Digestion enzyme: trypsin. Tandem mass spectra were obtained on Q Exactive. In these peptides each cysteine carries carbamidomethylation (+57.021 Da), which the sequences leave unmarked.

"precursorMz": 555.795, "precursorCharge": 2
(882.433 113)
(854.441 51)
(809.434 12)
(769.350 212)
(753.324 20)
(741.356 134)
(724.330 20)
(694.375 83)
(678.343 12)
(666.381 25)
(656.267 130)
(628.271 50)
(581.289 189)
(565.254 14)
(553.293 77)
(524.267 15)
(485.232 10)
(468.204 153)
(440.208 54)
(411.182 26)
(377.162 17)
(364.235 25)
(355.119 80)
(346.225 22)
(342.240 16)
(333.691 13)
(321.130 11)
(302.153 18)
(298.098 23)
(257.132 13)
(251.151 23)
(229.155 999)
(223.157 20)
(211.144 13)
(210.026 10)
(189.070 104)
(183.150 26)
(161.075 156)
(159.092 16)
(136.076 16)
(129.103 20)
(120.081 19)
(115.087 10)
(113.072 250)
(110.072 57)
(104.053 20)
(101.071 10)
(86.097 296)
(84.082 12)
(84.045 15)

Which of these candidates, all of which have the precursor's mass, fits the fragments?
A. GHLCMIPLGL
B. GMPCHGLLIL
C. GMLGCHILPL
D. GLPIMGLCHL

Answer: C

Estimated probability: 0.99
Peak annotations: y(2) at 229.155, immonium L/I at 86.097, b(7) at 769.350, a(2) at 161.075, LGCH internal at 468.204, a(7) at 741.356, b(6) at 656.267, b(8) at 882.433, b(2) at 189.070, GCH internal at 355.119, immonium H at 110.072, a(8) at 854.441, a(6) at 628.271, CHI internal at 411.182, HIL internal at 364.235, HI internal at 251.151, CH internal at 298.098, HI-28 internal at 223.157, immonium M at 104.053, b(3) at 302.153, y(3) at 342.240, CHIL internal at 524.267, y(2)-18 at 211.144, y(7) at 809.434